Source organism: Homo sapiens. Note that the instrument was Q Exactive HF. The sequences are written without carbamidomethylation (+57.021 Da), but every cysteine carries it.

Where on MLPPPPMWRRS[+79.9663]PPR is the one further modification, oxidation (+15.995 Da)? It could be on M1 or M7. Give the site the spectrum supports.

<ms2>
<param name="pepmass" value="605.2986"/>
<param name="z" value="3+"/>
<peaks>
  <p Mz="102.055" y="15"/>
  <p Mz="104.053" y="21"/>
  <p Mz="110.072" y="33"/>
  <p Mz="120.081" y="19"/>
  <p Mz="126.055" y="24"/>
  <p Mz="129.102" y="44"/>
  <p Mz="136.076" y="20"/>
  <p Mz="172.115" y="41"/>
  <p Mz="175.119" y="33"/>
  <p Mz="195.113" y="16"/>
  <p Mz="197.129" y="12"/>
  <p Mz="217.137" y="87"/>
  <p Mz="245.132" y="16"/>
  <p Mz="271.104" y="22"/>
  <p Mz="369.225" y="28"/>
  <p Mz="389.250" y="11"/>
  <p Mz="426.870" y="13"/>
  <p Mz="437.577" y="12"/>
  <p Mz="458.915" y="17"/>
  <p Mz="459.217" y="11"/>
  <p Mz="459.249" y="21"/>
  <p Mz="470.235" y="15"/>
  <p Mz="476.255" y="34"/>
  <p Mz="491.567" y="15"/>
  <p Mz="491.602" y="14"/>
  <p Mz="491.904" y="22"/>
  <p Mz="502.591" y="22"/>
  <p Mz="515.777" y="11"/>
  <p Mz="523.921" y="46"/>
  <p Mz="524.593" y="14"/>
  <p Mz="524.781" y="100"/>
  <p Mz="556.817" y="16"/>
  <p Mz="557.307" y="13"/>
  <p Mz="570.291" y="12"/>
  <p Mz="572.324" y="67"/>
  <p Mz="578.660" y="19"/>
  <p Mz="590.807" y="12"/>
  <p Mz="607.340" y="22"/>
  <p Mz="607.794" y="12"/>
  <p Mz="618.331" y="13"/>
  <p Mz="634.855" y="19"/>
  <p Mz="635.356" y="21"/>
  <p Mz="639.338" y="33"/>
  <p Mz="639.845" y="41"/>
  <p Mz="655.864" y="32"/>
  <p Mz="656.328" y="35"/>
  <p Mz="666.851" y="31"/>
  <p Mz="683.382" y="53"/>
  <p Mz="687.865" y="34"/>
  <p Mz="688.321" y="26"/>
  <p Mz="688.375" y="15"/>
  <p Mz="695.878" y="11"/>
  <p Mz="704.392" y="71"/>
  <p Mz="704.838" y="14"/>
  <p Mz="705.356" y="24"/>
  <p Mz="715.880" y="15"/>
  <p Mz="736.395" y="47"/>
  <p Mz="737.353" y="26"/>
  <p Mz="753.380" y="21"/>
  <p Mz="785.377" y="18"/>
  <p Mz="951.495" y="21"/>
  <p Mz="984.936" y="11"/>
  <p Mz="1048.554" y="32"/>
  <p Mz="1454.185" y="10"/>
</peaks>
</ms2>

Localization to M7 is in line with b2 at 245.132, y10++ at 688.321 and y12++ at 785.377; localization to M1 is not. Site = M7; peptide = MLPPPPM[+15.9949]WRRS[+79.9663]PPR.

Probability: 99%
Fragment ions: imm M (104.053); y1 (175.119); a2 (217.137); b2 (245.132); y3 (369.225); y11+++ (491.567); y11+++ isotope (491.904); y12+++ (523.921); y9-H3PO4++ (590.807); y10-H3PO4++ (639.338); y10-H3PO4++ isotope (639.845); y10-CH4SO++ (656.328); y11-H3PO4++ (687.865); y10++ (688.321); y11-H3PO4++ isotope (688.375); y12-H3PO4++ (736.395); y12-CH4SO++ (753.380); y12++ (785.377)